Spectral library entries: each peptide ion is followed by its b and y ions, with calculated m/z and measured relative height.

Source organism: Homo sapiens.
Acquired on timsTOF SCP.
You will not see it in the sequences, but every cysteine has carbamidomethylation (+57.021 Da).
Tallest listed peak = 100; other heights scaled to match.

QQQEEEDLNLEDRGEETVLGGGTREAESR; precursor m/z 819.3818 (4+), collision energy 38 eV
902.451,35 y17++
824.400,9 y16++
772.311,63 b6
731.368,100 y14++
666.847,64 y13++
643.268,32 b5
514.226,66 b4
510.247,98 y10++
262.151,91 y2
257.124,82 b2

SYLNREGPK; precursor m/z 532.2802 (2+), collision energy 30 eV
976.521,47 y8
820.395,61 b7
813.458,100 y7
763.373,33 b6
700.374,46 y6
634.331,53 b5
586.331,70 y5
430.230,39 y4
364.187,49 b3
301.187,92 y3
251.103,53 b2
244.166,30 y2

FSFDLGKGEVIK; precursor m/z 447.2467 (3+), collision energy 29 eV
981.468,41 b9
958.557,71 y9
843.530,72 y8
730.446,44 y7
553.316,100 y10++
545.329,53 y5

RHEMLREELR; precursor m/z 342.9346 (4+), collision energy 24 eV
554.250,49 b4
546.288,59 y4
538.282,100 y8++
473.761,63 y7++
423.210,18 b3
417.246,85 y3
408.240,77 y6++
351.698,70 y5++
294.167,76 b2
288.203,89 y2

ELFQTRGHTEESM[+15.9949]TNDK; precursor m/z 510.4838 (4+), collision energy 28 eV
1070.431,20 y9
969.383,35 y8
898.897,27 y15++
825.363,37 y14++
761.334,20 y13++
664.815,63 b11++
624.266,34 y5
604.248,41 y10++
518.261,15 b4
485.195,24 y8++
477.230,61 y4
376.183,100 y3
312.637,46 y5++
262.140,49 y2
243.134,47 b2

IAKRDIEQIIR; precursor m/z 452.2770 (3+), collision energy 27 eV
886.499,22 y7
658.388,46 y5
621.370,73 y10++
585.851,100 y9++
584.352,19 b5
529.346,51 y4
521.804,64 y8++
401.287,41 y3
288.203,40 y2

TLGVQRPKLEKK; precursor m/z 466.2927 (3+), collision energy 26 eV
1026.642,46 y8
880.536,30 b8
752.441,32 b7
742.482,27 y6
648.411,31 y11++
625.883,76 b11++
591.870,100 y10++
563.359,41 y9++
561.835,99 b10++
517.334,44 y4
513.825,59 y8++
497.314,38 b9++
449.795,44 y7++
440.772,5 b8++
404.250,33 y3
275.208,53 y2

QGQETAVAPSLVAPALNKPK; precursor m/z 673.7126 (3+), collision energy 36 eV
1234.752,14 y12
1137.699,15 y11
1082.548,10 b11
1050.667,19 y10
969.464,35 b10
946.036,19 y19++
937.583,37 y9
838.515,31 y8
788.975,14 y16++
785.379,66 b8
767.477,100 y7
738.451,50 y15++
714.342,73 b7
670.425,13 y6
653.398,36 y13++
617.880,74 y12++
615.273,86 b6
599.388,24 y5
544.236,15 b5
525.837,44 y10++
486.303,39 y4
469.295,35 y9++
443.188,27 b4
419.761,33 y8++
384.242,45 y7++
372.261,19 y3
314.146,35 b3
244.166,23 y2

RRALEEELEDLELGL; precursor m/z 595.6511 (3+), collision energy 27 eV
827.426,67 b14++
798.915,52 b13++
742.373,72 b12++
677.852,77 b11++
621.310,60 b10++
563.796,100 b9++
499.275,70 b8++
442.733,93 b7++
302.207,43 y3

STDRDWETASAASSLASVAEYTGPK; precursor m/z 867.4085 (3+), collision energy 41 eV
1309.663,23 y13
1222.631,60 y12
1022.515,64 y10
951.478,39 y9
890.364,19 b7
864.446,70 y8
765.378,79 y7
761.321,87 b6
646.281,69 b12++
565.298,71 y5
301.187,100 y3

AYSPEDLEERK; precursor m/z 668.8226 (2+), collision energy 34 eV
1102.537,39 y9
1015.505,22 y8
918.453,25 y7
789.410,100 y6
674.383,47 y5
561.299,18 y4
235.108,76 b2

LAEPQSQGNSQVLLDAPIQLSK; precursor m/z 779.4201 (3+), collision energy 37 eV
1465.765,61 b14
1239.596,65 b12
1097.656,26 y10
984.572,28 y9
871.488,47 y8
811.394,7 b8
756.461,43 y7
754.373,60 b7
685.424,80 y6
626.314,45 b6
588.372,54 y5
549.332,77 y10++
492.790,100 y9++
475.287,54 y4
411.224,67 b4
347.229,20 y3
314.171,76 b3

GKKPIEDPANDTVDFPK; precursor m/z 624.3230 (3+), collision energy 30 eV
1266.632,20 b12
1103.537,20 y10
1006.484,42 y9
936.515,24 b9
935.447,48 y8
843.423,50 y15++
821.404,48 y7
814.402,30 b15++
779.375,33 y14++
768.425,38 b7
740.868,44 b14++
730.849,49 y13++
706.377,32 y6
653.398,38 b6
633.820,24 b12++
609.786,27 y11++
605.329,27 y5
583.296,100 b11++
552.272,36 y10++
525.783,49 b10++
524.355,38 b5
506.261,40 y4
503.746,28 y9++
468.761,47 b9++
468.227,38 y8++
433.243,29 b8++
391.234,37 y3
384.716,20 b7++
327.203,23 b6++
314.219,41 b3
244.166,44 y2

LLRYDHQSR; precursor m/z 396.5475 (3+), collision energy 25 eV
805.359,23 y6
661.367,41 b5
642.295,26 y5
537.776,100 y8++
527.268,18 y4
481.234,61 y7++
399.716,44 b6++
390.210,58 y3
262.151,46 y2